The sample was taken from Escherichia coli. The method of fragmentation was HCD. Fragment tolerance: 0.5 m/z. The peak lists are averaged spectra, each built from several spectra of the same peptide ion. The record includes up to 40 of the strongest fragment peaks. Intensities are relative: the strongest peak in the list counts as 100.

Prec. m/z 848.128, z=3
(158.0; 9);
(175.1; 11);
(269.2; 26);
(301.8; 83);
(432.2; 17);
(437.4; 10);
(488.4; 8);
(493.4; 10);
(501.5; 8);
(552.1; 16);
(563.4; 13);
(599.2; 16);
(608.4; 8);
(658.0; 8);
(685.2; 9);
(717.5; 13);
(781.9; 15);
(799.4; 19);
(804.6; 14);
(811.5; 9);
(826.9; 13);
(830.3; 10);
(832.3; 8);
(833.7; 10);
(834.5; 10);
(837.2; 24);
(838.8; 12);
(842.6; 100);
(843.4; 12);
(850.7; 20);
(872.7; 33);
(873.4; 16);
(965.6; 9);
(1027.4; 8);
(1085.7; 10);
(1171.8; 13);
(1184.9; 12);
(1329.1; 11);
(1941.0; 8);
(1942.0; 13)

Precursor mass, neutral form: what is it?
From (m/z − 1.00728) × 3 we get 2541.362 Da.

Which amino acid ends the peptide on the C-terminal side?
Arginine, i.e. R.

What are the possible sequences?
* LSQQRADSVASALITQGVDASRIR (prob. 99%)

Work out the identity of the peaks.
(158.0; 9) [?];
(175.1; 11) [y(1)];
(269.2; 26) [?];
(301.8; 83) [y(5) 2+];
(432.2; 17) [?];
(437.4; 10) [y(8) 2+];
(488.4; 8) [?];
(493.4; 10) [b(9) 2+];
(501.5; 8) [y(9) 2+];
(552.1; 16) [y(10) 2+];
(563.4; 13) [b(11)-H2O 2+];
(599.2; 16) [?];
(608.4; 8) [?];
(658.0; 8) [?];
(685.2; 9) [?];
(717.5; 13) [y(6)];
(781.9; 15) [?];
(799.4; 19) [b(7)];
(804.6; 14) [?];
(811.5; 9) [?];
(826.9; 13) [b(16)-H2O 2+ or b(16)-NH3 2+];
(830.3; 10) [?];
(832.3; 8) [?];
(833.7; 10) [?];
(834.5; 10) [?];
(837.2; 24) [?];
(838.8; 12) [?];
(842.6; 100) [precursor-H2O 3+];
(843.4; 12) [?];
(850.7; 20) [?];
(872.7; 33) [y(17) 2+];
(873.4; 16) [y(8)];
(965.6; 9) [y(19) 2+];
(1027.4; 8) [?];
(1085.7; 10) [?];
(1171.8; 13) [y(22) 2+];
(1184.9; 12) [b(23) 2+];
(1329.1; 11) [?];
(1941.0; 8) [b(19)];
(1942.0; 13) [?]

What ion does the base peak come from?
The peak at m/z 842.6 is assigned to precursor-H2O 3+, which represents the whole peptide after loss of water.